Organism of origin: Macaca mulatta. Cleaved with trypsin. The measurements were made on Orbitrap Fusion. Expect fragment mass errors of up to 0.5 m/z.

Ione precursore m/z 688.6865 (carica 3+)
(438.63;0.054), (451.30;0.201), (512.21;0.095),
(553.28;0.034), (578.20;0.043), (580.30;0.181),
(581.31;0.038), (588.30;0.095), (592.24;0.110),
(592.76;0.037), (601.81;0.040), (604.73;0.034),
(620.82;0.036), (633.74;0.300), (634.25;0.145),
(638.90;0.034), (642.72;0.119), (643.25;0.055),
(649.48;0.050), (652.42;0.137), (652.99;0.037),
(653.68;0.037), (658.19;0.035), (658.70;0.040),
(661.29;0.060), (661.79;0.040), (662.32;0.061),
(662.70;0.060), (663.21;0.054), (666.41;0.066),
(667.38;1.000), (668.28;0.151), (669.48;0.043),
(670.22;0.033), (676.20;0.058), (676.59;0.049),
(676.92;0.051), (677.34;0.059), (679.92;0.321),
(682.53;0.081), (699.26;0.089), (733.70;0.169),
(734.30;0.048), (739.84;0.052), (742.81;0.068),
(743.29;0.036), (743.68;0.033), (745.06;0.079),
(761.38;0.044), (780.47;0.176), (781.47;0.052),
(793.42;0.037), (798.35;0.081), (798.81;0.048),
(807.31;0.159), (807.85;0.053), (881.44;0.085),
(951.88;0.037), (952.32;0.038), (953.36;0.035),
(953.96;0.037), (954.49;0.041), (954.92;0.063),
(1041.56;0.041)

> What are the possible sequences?
(+304.21)-TFHADM(+15.99)C(+57.02)TLSEK(+304.21), probability 99%

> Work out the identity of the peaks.
667.38 = y3, 633.74 = b8-H2O^2, 451.30 = y1, 580.30 = y2, 780.47 = y4, 807.31 = b11^2, 668.28 = y3 M+1, 652.42 = y8^2, 642.72 = b8^2, 592.24 = b7^2, 512.21 = b6^2 or y6-H2O^2, 699.26 = b9^2, 881.44 = y5, 798.35 = b11-H2O^2, 742.81 = b10^2, 781.47 = y4 M+1, 761.38 = b4, 1041.56 = y6, 581.31 = y2 M+1, 553.28 = b2

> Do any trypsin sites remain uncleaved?
Count: 0.